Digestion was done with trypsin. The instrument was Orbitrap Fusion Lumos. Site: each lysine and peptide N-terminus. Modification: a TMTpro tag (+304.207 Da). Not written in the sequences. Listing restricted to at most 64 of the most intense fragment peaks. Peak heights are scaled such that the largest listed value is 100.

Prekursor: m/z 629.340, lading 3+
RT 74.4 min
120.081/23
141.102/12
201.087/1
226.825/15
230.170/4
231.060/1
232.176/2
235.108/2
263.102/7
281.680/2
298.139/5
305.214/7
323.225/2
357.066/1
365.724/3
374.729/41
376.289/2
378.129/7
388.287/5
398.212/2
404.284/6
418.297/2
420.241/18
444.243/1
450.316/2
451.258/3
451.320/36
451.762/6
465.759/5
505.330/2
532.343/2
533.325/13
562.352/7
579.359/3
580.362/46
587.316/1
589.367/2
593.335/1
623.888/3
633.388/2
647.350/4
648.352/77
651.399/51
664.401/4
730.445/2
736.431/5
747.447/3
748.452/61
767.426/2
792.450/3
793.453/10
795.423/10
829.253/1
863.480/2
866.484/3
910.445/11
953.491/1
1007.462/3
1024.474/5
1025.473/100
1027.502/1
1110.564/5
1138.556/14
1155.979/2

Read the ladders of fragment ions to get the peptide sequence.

Precursor record: m/z 629.340 | charge 3+ | neutral mass 1884.998 Da.

y series from the C-terminal end, starting value H2O + H+ (19.018):
y1 451.320: +432.302 = K(+304.21)
y2 580.362: +129.042 = E
y3 651.399: +71.037 = A
y4 748.452: +97.053 = P
Remaining mass between the last y ion and MH+: 1137.55 = residues not identified by this step

b ladder as read from the N-terminus, with a proton (1.007) as the base:
b1 420.241: +419.234 = D with the terminal +304.21
b2 533.325: +113.084 = L/I
b3 648.352: +115.027 = D
b4 795.423: +147.071 = F
b5 910.445: +115.022 = D
b6 1025.473: +115.028 = D
b7 1138.556: +113.083 = L/I

The assignment is DLDFDDLPAEK, and calculation gives its mass as 1884.997 Da. The masses do not tell L from I, so that choice is not read from the ladders.

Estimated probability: 99%
Peak annotations:
ion	m/z
b(6)	1025.473
b(3)	648.352
y(4)	748.452
y(3)	651.399
y(2)	580.362
y(4)^2+	374.729
y(1)	451.320
F immonium	120.081
b(1)	420.241
b(7)	1138.556
b(2)	533.325
b(5)	910.445
b(4)	795.423
tag ion	305.214
int DFD	378.129
y(2)-H2O	562.352
int DF	263.102
int PAE	298.139
a(7)	1110.564
y(4)-H2O^2+	365.724
b(6)-H2O	1007.462
y(3)-H2O	633.388
int DF-CO	235.108
a(2)	505.330
a(4)	767.426
y(4)-H2O	730.445
y(2)-H2O^2+	281.680
int DD	231.060
int AE	201.087